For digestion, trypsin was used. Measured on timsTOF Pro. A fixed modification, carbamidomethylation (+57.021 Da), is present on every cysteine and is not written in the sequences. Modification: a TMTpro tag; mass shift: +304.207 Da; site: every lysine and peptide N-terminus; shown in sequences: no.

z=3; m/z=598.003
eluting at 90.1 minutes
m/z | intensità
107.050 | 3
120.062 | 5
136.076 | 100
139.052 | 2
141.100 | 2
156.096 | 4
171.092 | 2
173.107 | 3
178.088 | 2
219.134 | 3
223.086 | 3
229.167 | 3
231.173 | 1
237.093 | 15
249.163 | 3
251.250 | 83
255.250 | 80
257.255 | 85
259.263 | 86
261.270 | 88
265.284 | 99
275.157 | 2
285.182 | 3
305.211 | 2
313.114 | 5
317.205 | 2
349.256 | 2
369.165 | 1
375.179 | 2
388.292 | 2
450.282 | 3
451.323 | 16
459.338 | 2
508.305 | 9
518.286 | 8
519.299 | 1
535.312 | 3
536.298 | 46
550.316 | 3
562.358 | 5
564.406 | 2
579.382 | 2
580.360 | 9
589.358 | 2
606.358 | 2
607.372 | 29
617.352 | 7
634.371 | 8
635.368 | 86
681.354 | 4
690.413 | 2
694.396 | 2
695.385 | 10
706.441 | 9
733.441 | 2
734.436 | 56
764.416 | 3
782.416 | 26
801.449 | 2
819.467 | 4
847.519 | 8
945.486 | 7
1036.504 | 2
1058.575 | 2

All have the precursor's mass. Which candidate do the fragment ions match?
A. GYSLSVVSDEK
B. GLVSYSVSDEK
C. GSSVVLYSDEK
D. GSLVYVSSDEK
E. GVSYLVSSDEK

Result: C, GSSVVLYSDEK. In terms of matched b and y ions, the counts are 4 for A, 4 for B, 10 for C, 5 for D and 4 for E.

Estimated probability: 99%
Assigned peaks: 136.076 (immonium Y) | 451.323 (y1) | 508.305 (a3) | 518.286 (b3-H2O) | 536.298 (b3) | 562.358 (y2-H2O) | 580.360 (y2) | 607.372 (a4) | 617.352 (b4-H2O) | 635.368 (b4) | 695.385 (y3) | 706.441 (a5) | 734.436 (b5) | 764.416 (y4-H2O) | 782.416 (y4) | 847.519 (b6) | 945.486 (y5) | 1058.575 (y6)